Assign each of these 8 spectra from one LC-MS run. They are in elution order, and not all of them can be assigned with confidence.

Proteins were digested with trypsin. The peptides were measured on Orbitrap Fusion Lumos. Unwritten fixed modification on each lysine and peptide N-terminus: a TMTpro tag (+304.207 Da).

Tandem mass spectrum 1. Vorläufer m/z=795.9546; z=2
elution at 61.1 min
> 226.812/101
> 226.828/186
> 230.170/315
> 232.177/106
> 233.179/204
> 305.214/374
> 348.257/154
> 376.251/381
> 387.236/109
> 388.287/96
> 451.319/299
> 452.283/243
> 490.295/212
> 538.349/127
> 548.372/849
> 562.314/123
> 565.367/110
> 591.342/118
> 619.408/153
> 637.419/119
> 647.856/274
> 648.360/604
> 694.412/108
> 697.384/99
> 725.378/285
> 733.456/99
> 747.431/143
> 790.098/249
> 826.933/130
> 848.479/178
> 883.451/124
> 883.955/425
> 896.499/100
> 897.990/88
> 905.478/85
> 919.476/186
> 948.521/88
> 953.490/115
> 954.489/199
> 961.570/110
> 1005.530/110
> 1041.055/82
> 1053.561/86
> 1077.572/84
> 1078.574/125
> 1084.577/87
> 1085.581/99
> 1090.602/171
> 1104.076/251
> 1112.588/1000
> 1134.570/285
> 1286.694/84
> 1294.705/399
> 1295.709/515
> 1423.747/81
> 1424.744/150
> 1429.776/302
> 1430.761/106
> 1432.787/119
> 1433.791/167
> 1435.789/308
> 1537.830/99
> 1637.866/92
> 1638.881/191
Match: FIESGDVSK picked at isotope +1 (0.75)
Annotation:
> 226.812/101 = unassigned
> 226.828/186 = unassigned
> 230.170/315 = unassigned
> 232.177/106 = unassigned
> 233.179/204 = unassigned
> 305.214/374 = whole tag
> 348.257/154 = unassigned
> 376.251/381 = unassigned
> 387.236/109 = unassigned
> 388.287/96 = unassigned
> 451.319/299 = y1
> 452.283/243 = b1
> 490.295/212 = unassigned
> 538.349/127 = y2
> 548.372/849 = unassigned
> 562.314/123 = unassigned
> 565.367/110 = b2
> 591.342/118 = unassigned
> 619.408/153 = y3-H2O
> 637.419/119 = y3
> 647.856/274 = unassigned
> 648.360/604 = unassigned
> 694.412/108 = b3
> 697.384/99 = unassigned
> 725.378/285 = unassigned
> 733.456/99 = unassigned
> 747.431/143 = unassigned
> 790.098/249 = unassigned
> 826.933/130 = unassigned
> 848.479/178 = unassigned
> 883.451/124 = unassigned
> 883.955/425 = unassigned
> 896.499/100 = y6
> 897.990/88 = unassigned
> 905.478/85 = unassigned
> 919.476/186 = unassigned
> 948.521/88 = unassigned
> 953.490/115 = b6
> 954.489/199 = b6 M+1
> 961.570/110 = unassigned
> 1005.530/110 = unassigned
> 1041.055/82 = unassigned
> 1053.561/86 = unassigned
> 1077.572/84 = unassigned
> 1078.574/125 = unassigned
> 1084.577/87 = unassigned
> 1085.581/99 = unassigned
> 1090.602/171 = unassigned
> 1104.076/251 = unassigned
> 1112.588/1000 = unassigned
> 1134.570/285 = unassigned
> 1286.694/84 = unassigned
> 1294.705/399 = unassigned
> 1295.709/515 = unassigned
> 1423.747/81 = unassigned
> 1424.744/150 = unassigned
> 1429.776/302 = unassigned
> 1430.761/106 = unassigned
> 1432.787/119 = unassigned
> 1433.791/167 = unassigned
> 1435.789/308 = unassigned
> 1537.830/99 = unassigned
> 1637.866/92 = unassigned
> 1638.881/191 = unassigned

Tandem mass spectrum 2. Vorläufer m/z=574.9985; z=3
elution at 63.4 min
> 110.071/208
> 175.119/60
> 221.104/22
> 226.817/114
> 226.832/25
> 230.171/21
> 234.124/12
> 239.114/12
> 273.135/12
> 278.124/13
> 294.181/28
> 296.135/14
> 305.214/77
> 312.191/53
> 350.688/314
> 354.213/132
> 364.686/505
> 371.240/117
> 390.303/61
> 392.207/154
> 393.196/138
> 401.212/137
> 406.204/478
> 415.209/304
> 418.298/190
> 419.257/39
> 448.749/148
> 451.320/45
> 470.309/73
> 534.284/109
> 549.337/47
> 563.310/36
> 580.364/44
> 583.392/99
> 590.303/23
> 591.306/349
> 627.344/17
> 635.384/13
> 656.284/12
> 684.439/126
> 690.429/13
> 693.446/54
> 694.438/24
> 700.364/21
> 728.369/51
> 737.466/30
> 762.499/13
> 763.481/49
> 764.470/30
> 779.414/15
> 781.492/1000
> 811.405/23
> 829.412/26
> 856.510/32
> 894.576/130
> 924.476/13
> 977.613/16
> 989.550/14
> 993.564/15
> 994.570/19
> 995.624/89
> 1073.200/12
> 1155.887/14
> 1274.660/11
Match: NN[+0.9840]GHTLPTLVPVR (0.98)
Annotation:
> 110.071/208 = immonium H
> 175.119/60 = y1
> 221.104/22 = internal HT-H2O
> 226.817/114 = unassigned
> 226.832/25 = unassigned
> 230.171/21 = unassigned
> 234.124/12 = unassigned
> 239.114/12 = internal HT
> 273.135/12 = unassigned
> 278.124/13 = internal GHT-H2O
> 294.181/28 = internal TLP-H2O
> 296.135/14 = internal GHT
> 305.214/77 = whole tag
> 312.191/53 = internal TLP
> 350.688/314 = unassigned
> 354.213/132 = y3-NH3
> 364.686/505 = b4++
> 371.240/117 = y3
> 390.303/61 = unassigned
> 392.207/154 = unassigned
> 393.196/138 = unassigned
> 401.212/137 = unassigned
> 406.204/478 = b5-H2O++
> 415.209/304 = b5++
> 418.298/190 = unassigned
> 419.257/39 = b1
> 448.749/148 = unassigned
> 451.320/45 = unassigned
> 470.309/73 = y4
> 534.284/109 = b2
> 549.337/47 = unassigned
> 563.310/36 = a3
> 580.364/44 = unassigned
> 583.392/99 = y5
> 590.303/23 = unassigned
> 591.306/349 = b3
> 627.344/17 = b9++
> 635.384/13 = unassigned
> 656.284/12 = unassigned
> 684.439/126 = y6
> 690.429/13 = unassigned
> 693.446/54 = unassigned
> 694.438/24 = unassigned
> 700.364/21 = a4
> 728.369/51 = b4
> 737.466/30 = unassigned
> 762.499/13 = unassigned
> 763.481/49 = y7-H2O
> 764.470/30 = y7-NH3
> 779.414/15 = unassigned
> 781.492/1000 = y7
> 811.405/23 = b5-H2O
> 829.412/26 = b5
> 856.510/32 = unassigned
> 894.576/130 = y8
> 924.476/13 = unassigned
> 977.613/16 = y9-H2O
> 989.550/14 = unassigned
> 993.564/15 = unassigned
> 994.570/19 = unassigned
> 995.624/89 = y9
> 1073.200/12 = unassigned
> 1155.887/14 = unassigned
> 1274.660/11 = unassigned

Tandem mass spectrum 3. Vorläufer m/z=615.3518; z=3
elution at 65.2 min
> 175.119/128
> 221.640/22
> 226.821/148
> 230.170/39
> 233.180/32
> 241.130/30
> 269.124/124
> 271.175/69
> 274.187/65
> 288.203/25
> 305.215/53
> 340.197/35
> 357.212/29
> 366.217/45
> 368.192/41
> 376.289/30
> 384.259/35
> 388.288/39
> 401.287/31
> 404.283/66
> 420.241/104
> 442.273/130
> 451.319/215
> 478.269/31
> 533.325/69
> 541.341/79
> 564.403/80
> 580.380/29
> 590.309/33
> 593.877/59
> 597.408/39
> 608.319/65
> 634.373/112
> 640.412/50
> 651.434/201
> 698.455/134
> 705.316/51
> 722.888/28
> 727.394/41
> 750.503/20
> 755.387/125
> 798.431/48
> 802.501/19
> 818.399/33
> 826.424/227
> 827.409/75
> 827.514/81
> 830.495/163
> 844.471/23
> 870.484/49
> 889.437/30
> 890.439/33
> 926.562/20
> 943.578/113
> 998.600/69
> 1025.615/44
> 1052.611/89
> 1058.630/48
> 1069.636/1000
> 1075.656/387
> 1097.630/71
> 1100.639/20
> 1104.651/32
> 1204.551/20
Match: N[+0.9840]TSFAPGNVSIK (0.99)
Annotation:
> 175.119/128 = unassigned
> 221.640/22 = unassigned
> 226.821/148 = unassigned
> 230.170/39 = unassigned
> 233.180/32 = unassigned
> 241.130/30 = unassigned
> 269.124/124 = internal PGN
> 271.175/69 = unassigned
> 274.187/65 = unassigned
> 288.203/25 = unassigned
> 305.215/53 = whole tag
> 340.197/35 = unassigned
> 357.212/29 = unassigned
> 366.217/45 = unassigned
> 368.192/41 = internal PGNV
> 376.289/30 = unassigned
> 384.259/35 = unassigned
> 388.288/39 = unassigned
> 401.287/31 = unassigned
> 404.283/66 = unassigned
> 420.241/104 = b1
> 442.273/130 = unassigned
> 451.319/215 = y1
> 478.269/31 = unassigned
> 533.325/69 = unassigned
> 541.341/79 = unassigned
> 564.403/80 = y2
> 580.380/29 = unassigned
> 590.309/33 = b3-H2O
> 593.877/59 = unassigned
> 597.408/39 = unassigned
> 608.319/65 = b3
> 634.373/112 = unassigned
> 640.412/50 = unassigned
> 651.434/201 = y3
> 698.455/134 = unassigned
> 705.316/51 = unassigned
> 722.888/28 = unassigned
> 727.394/41 = a4
> 750.503/20 = y4
> 755.387/125 = b4
> 798.431/48 = a5
> 802.501/19 = unassigned
> 818.399/33 = unassigned
> 826.424/227 = b5
> 827.409/75 = unassigned
> 827.514/81 = unassigned
> 830.495/163 = unassigned
> 844.471/23 = unassigned
> 870.484/49 = unassigned
> 889.437/30 = unassigned
> 890.439/33 = unassigned
> 926.562/20 = unassigned
> 943.578/113 = unassigned
> 998.600/69 = unassigned
> 1025.615/44 = unassigned
> 1052.611/89 = unassigned
> 1058.630/48 = unassigned
> 1069.636/1000 = unassigned
> 1075.656/387 = unassigned
> 1097.630/71 = unassigned
> 1100.639/20 = unassigned
> 1104.651/32 = unassigned
> 1204.551/20 = unassigned

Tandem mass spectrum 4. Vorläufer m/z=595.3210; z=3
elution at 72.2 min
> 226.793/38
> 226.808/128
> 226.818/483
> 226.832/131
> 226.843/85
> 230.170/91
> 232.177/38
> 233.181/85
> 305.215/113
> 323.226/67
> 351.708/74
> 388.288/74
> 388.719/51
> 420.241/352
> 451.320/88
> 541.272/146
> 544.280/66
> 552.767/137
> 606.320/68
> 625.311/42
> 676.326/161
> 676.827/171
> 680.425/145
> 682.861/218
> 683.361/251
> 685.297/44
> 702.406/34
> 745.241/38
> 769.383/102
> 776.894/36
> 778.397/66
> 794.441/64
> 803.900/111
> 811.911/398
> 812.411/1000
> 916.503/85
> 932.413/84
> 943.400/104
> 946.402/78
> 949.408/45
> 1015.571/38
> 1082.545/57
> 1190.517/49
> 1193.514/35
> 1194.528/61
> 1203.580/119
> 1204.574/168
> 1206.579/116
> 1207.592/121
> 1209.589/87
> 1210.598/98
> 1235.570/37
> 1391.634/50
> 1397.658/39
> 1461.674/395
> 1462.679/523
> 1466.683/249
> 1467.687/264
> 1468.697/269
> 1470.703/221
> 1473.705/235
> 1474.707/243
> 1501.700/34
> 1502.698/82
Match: unassigned

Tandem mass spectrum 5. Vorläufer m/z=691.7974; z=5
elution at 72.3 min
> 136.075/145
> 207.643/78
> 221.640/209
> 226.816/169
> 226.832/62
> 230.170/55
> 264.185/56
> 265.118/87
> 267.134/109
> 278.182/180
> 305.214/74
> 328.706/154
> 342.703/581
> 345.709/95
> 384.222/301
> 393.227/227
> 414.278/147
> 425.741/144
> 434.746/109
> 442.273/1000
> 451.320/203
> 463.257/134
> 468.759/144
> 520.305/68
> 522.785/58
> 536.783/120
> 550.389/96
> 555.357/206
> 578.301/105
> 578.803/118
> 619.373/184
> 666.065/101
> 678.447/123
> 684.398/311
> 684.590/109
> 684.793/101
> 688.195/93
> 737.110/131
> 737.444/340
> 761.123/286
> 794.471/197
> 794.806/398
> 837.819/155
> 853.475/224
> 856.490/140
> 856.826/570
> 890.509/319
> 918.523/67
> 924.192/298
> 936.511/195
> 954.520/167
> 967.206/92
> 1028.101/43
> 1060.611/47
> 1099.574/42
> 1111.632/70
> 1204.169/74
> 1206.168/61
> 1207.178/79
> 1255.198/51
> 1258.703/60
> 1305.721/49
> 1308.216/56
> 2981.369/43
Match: HLETTGETATLANRVESLKDQVK picked at isotope +2 (0.90)
Annotation:
> 136.075/145 = unassigned
> 207.643/78 = unassigned
> 221.640/209 = b1++
> 226.816/169 = unassigned
> 226.832/62 = unassigned
> 230.170/55 = unassigned
> 264.185/56 = unassigned
> 265.118/87 = unassigned
> 267.134/109 = unassigned
> 278.182/180 = b2++
> 305.214/74 = whole tag
> 328.706/154 = unassigned
> 342.703/581 = b3++
> 345.709/95 = unassigned
> 384.222/301 = b4-H2O++
> 393.227/227 = b4++
> 414.278/147 = a1
> 425.741/144 = unassigned
> 434.746/109 = b5-H2O++
> 442.273/1000 = b1
> 451.320/203 = y1
> 463.257/134 = b6-H2O++
> 468.759/144 = unassigned
> 520.305/68 = unassigned
> 522.785/58 = unassigned
> 536.783/120 = b7++
> 550.389/96 = y2
> 555.357/206 = b2
> 578.301/105 = b8-H2O++
> 578.803/118 = b8-H2O++ M+1
> 619.373/184 = unassigned
> 666.065/101 = unassigned
> 678.447/123 = y3
> 684.398/311 = b3
> 684.590/109 = unassigned
> 684.793/101 = unassigned
> 688.195/93 = unassigned
> 737.110/131 = y14+++
> 737.444/340 = y14+++ M+1
> 761.123/286 = unassigned
> 794.471/197 = y16+++
> 794.806/398 = y16+++ M+1
> 837.819/155 = unassigned
> 853.475/224 = unassigned
> 856.490/140 = y18+++
> 856.826/570 = y18+++ M+1
> 890.509/319 = unassigned
> 918.523/67 = unassigned
> 924.192/298 = unassigned
> 936.511/195 = unassigned
> 954.520/167 = unassigned
> 967.206/92 = unassigned
> 1028.101/43 = unassigned
> 1060.611/47 = unassigned
> 1099.574/42 = unassigned
> 1111.632/70 = unassigned
> 1204.169/74 = unassigned
> 1206.168/61 = unassigned
> 1207.178/79 = unassigned
> 1255.198/51 = unassigned
> 1258.703/60 = unassigned
> 1305.721/49 = unassigned
> 1308.216/56 = unassigned
> 2981.369/43 = unassigned

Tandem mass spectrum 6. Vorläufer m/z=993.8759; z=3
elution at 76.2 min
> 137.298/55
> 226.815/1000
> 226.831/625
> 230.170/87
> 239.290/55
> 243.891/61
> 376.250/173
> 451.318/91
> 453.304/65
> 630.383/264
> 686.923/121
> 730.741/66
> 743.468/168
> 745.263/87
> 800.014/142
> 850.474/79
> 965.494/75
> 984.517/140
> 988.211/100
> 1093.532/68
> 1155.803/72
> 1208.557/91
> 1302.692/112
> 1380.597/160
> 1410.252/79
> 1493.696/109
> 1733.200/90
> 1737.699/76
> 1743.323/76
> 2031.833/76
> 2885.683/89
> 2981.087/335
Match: APKPGAELLLGDDESINATMTAR picked at isotope +1 (0.90)
Annotation:
> 137.298/55 = unassigned
> 226.815/1000 = unassigned
> 226.831/625 = unassigned
> 230.170/87 = unassigned
> 239.290/55 = unassigned
> 243.891/61 = unassigned
> 376.250/173 = b1
> 451.318/91 = unassigned
> 453.304/65 = b3++
> 630.383/264 = b7++
> 686.923/121 = b8++
> 730.741/66 = unassigned
> 743.468/168 = b9++
> 745.263/87 = unassigned
> 800.014/142 = b10++
> 850.474/79 = unassigned
> 965.494/75 = unassigned
> 984.517/140 = unassigned
> 988.211/100 = unassigned
> 1093.532/68 = y10
> 1155.803/72 = unassigned
> 1208.557/91 = y11
> 1302.692/112 = unassigned
> 1380.597/160 = y13
> 1410.252/79 = unassigned
> 1493.696/109 = y14
> 1733.200/90 = unassigned
> 1737.699/76 = unassigned
> 1743.323/76 = unassigned
> 2031.833/76 = unassigned
> 2885.683/89 = unassigned
> 2981.087/335 = unassigned

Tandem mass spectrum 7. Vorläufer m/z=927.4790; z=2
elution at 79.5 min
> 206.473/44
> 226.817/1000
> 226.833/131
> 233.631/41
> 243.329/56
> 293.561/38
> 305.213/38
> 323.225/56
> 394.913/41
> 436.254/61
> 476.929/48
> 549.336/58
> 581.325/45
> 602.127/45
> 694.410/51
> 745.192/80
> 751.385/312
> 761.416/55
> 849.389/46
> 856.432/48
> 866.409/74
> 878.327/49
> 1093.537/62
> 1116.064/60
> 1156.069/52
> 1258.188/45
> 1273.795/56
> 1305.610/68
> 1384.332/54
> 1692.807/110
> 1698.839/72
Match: MLPDNIN[+0.9840]QWYVR (0.80)
Annotation:
> 206.473/44 = unassigned
> 226.817/1000 = unassigned
> 226.833/131 = unassigned
> 233.631/41 = unassigned
> 243.329/56 = unassigned
> 293.561/38 = unassigned
> 305.213/38 = whole tag
> 323.225/56 = unassigned
> 394.913/41 = unassigned
> 436.254/61 = b1
> 476.929/48 = unassigned
> 549.336/58 = b2
> 581.325/45 = unassigned
> 602.127/45 = unassigned
> 694.410/51 = unassigned
> 745.192/80 = unassigned
> 751.385/312 = y5
> 761.416/55 = b4
> 849.389/46 = y6-NH3
> 856.432/48 = unassigned
> 866.409/74 = y6
> 878.327/49 = unassigned
> 1093.537/62 = y8
> 1116.064/60 = unassigned
> 1156.069/52 = unassigned
> 1258.188/45 = unassigned
> 1273.795/56 = unassigned
> 1305.610/68 = y10
> 1384.332/54 = unassigned
> 1692.807/110 = unassigned
> 1698.839/72 = unassigned

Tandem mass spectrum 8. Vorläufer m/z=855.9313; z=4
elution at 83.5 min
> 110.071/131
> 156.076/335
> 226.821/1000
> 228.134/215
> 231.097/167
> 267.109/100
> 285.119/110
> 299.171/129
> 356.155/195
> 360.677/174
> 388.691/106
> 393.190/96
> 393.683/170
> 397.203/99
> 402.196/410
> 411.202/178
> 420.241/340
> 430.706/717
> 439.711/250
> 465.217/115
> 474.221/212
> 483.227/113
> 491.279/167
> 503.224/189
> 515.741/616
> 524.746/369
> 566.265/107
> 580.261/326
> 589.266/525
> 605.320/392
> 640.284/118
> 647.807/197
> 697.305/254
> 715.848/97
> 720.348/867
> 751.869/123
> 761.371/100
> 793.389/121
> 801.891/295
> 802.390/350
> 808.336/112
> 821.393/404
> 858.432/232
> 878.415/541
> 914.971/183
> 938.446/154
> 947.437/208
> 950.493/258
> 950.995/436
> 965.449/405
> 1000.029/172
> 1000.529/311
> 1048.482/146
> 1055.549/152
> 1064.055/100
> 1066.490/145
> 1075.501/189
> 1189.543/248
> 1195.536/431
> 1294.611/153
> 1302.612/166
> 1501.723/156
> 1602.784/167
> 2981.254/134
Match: DANDTGSTEVQVALLTAQINHLQGHFAEH (0.99)
Annotation:
> 110.071/131 = immonium H
> 156.076/335 = y1
> 226.821/1000 = unassigned
> 228.134/215 = internal VQ
> 231.097/167 = internal TE
> 267.109/100 = y2-H2O
> 285.119/110 = y2
> 299.171/129 = internal QVA
> 356.155/195 = y3
> 360.677/174 = unassigned
> 388.691/106 = unassigned
> 393.190/96 = unassigned
> 393.683/170 = unassigned
> 397.203/99 = unassigned
> 402.196/410 = unassigned
> 411.202/178 = unassigned
> 420.241/340 = b1
> 430.706/717 = unassigned
> 439.711/250 = unassigned
> 465.217/115 = unassigned
> 474.221/212 = unassigned
> 483.227/113 = unassigned
> 491.279/167 = b2
> 503.224/189 = y4
> 515.741/616 = unassigned
> 524.746/369 = unassigned
> 566.265/107 = unassigned
> 580.261/326 = unassigned
> 589.266/525 = unassigned
> 605.320/392 = b3
> 640.284/118 = y5
> 647.807/197 = unassigned
> 697.305/254 = y6
> 715.848/97 = y12++
> 720.348/867 = b4
> 751.869/123 = unassigned
> 761.371/100 = unassigned
> 793.389/121 = unassigned
> 801.891/295 = y14++
> 802.390/350 = y14++ M+1
> 808.336/112 = y7-NH3
> 821.393/404 = b5
> 858.432/232 = y15++
> 878.415/541 = b6
> 914.971/183 = y16++
> 938.446/154 = y8
> 947.437/208 = b7-H2O
> 950.493/258 = y17++
> 950.995/436 = y17++ M+1
> 965.449/405 = b7
> 1000.029/172 = y18++
> 1000.529/311 = y18++ M+1
> 1048.482/146 = b8-H2O
> 1055.549/152 = y19-NH3++
> 1064.055/100 = y19++
> 1066.490/145 = b8
> 1075.501/189 = y9
> 1189.543/248 = y10
> 1195.536/431 = b9
> 1294.611/153 = b10
> 1302.612/166 = unassigned
> 1501.723/156 = y13
> 1602.784/167 = y14
> 2981.254/134 = unassigned